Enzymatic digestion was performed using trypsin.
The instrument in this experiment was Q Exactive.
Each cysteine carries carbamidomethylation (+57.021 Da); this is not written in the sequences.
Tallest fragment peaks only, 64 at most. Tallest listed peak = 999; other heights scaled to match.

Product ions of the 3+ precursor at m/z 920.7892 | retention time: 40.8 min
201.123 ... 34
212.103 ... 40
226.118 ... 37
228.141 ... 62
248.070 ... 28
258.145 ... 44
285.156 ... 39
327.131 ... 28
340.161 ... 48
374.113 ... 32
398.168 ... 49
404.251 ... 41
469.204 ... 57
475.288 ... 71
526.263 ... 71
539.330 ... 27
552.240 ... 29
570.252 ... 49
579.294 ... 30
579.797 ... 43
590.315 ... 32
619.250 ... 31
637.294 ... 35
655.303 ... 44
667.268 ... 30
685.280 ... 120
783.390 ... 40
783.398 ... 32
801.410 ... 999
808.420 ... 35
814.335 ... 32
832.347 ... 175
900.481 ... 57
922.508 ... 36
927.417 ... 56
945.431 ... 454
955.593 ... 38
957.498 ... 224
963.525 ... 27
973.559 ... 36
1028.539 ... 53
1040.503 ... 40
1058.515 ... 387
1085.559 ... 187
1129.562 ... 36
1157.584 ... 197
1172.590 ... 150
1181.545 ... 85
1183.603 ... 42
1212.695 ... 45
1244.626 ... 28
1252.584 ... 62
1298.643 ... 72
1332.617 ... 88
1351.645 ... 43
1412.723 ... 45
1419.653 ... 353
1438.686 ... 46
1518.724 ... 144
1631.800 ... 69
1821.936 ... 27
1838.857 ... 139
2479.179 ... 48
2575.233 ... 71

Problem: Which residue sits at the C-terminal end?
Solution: Lysine, written K.

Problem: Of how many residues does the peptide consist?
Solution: 27 residues.

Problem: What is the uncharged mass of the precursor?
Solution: Taking the proton mass 1.00728 off the m/z and then multiplying by 3 gives 2759.346 Da.

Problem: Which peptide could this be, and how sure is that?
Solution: ALPGGQETDFILVSCSGAGVPNDAKEK
P(correct): 99%
Lower-ranked matches: n/a

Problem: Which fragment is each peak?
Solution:
212.103	internal PN
248.070	internal SC
258.145	y2-H2O
285.156	internal GAGV
327.131	internal PND
340.161	internal PGGQ
398.168	internal PNDA
404.251	y3
469.204	internal PGGQE
475.288	y4
526.263	internal PNDAK
570.252	internal PGGQET
590.315	y5
655.303	internal PNDAKE
783.398	y7-H2O
801.410	y7
900.481	y8
957.498	y9
1028.539	y10
1085.559	y11
1129.562	b11
1172.590	y12
1332.617	y13
1419.653	y14
1518.724	y15
1631.800	y16
2479.179	y24

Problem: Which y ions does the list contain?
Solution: y3, y4, y5, y7, y8, y9, y10, y11, y12, y13, y14, y15, y16 and y24.

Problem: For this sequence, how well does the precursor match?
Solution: The calculated m/z equals 920.7885; accordingly, the error equals +0.8 ppm.

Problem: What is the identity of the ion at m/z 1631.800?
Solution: That's y16 at m/z 1631.800, in other words the last 16 residues (LVSCSGAGVPNDAKEK), charge 1+.